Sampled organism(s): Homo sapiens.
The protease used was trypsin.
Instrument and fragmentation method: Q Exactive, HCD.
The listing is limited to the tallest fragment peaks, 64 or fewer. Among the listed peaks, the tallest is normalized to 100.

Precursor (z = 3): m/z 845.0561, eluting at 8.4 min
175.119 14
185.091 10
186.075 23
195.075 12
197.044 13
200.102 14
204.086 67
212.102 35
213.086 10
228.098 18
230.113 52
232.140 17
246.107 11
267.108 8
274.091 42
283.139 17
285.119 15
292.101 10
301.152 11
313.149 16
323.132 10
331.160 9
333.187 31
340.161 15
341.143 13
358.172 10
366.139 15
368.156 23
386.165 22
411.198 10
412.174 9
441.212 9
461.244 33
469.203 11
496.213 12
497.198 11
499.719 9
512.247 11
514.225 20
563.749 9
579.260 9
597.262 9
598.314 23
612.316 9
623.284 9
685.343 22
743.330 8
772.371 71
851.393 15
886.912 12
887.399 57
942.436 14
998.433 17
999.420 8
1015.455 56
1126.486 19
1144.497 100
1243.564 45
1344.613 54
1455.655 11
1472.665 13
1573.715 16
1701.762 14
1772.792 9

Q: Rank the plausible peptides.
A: TGSGTQTQAGATQTVEQDSSHQTGR - 0.99

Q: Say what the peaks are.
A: y10 1144.497, y7 772.371, y8 887.399, y9 1015.455, y12 1344.613, internal TQ 230.113, y11 1243.564, internal TQ-18 212.102, y4 461.244, y3 333.187, y5 598.314, b5-18 386.165, y6 685.343, b6-18 514.225, y10-18 1126.486, b3-18 228.098, y9-17 998.433, y2 232.140, internal TQA-18 283.139, y14 1573.715, internal TQT-18 313.149, y16^2 851.393, b4-18 285.119, internal QTQ-18 340.161, y16 1701.762, y1 175.119, internal QA 200.102, b11-18 942.436, y13 1472.665, y17^2 886.912, b3 246.107, y13-17 1455.655, internal TQA 301.152, internal QTQ 358.172, internal TQT 331.160, y9-17^2 499.719, y10-18^2 563.749, y17 1772.792, b8-18 743.330

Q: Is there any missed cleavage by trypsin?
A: None present.

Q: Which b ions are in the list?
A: b3.

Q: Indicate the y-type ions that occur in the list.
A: y1, y2, y3, y4, y5, y6, y7, y8, y9, y10, y11, y12, y13, y14, y16 and y17.

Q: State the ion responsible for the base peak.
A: m/z 1144.497 corresponds to y10, i.e. the last 10 residues (EQDSSHQTGR), charge 1+.